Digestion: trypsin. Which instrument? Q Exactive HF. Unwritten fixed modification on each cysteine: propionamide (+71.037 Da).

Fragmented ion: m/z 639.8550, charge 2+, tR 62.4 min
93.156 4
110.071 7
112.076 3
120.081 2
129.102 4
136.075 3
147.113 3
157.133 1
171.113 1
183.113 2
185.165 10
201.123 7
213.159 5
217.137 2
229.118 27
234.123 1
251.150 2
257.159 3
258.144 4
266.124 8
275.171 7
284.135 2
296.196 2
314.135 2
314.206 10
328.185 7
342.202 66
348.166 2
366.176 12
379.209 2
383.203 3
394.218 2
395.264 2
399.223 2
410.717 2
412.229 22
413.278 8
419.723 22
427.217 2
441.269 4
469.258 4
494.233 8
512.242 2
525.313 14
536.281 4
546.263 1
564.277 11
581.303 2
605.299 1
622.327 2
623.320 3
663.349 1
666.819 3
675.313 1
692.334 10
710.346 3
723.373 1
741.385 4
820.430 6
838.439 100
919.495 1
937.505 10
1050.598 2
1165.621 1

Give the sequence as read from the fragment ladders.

The neutral mass calculated from the precursor m/z 639.8550 and charge 2+ is 1277.695 Da.

y ions read from the C-terminal end; the starting point is water plus a proton (19.018):
y1 147.113: +128.095 = K
y2 275.171: +128.058 = Q
y3 412.229: +137.058 = H
y4 525.313: +113.084 = L/I
y6 741.385: +216.072 = a gap consistent with D + T, or E + S
y7 838.439: +97.054 = P
y8 937.505: +99.066 = V
y9 1050.598: +113.093 = L/I
y10 1165.621: +115.023 = D
Whole peptide (MH+) minus the last y ion: 113.08 = L/I

Here is the b series, read from the N-terminus and starting from a proton (1.007):
b2 229.118: +228.111 = a gap consistent with D + L/I, or E + V, or M + P
b3 342.202: +113.084 = L/I
b4 441.269: +99.067 = V

Partial sequence: LDLVP<gap 216.072>LHQK. I and L are not distinguished.

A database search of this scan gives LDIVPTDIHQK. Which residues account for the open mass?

216.072 Da is TD, whose residues add up to 216.075.
Peptide mass: 1277.698 Da (calculated).

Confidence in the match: confident, 99%
Peak identities:
  110.071 immonium H
  129.102 y1-H2O
  147.113 y1
  185.165 internal IV-CO
  201.123 a2
  213.159 internal IV
  229.118 b2
  251.150 internal IH
  257.159 y2-H2O
  258.144 y2-NH3
  266.124 internal HQ
  275.171 y2
  314.135 internal PTD
  314.206 a3
  328.185 internal DIV
  342.202 b3
  366.176 internal DIH
  379.209 internal IHQ
  394.218 y3-H2O
  410.717 y7-H2O++
  412.229 y3
  413.278 a4
  419.723 y7++
  427.217 internal PTDI
  441.269 b4
  469.258 y8++
  494.233 internal DIHQ
  525.313 y4
  564.277 internal PTDIH
  622.327 y5-H2O
  692.334 internal PTDIHQ
  723.373 y6-H2O
  741.385 y6
  820.430 y7-H2O
  838.439 y7
  919.495 y8-H2O
  937.505 y8
  1050.598 y9
  1165.621 y10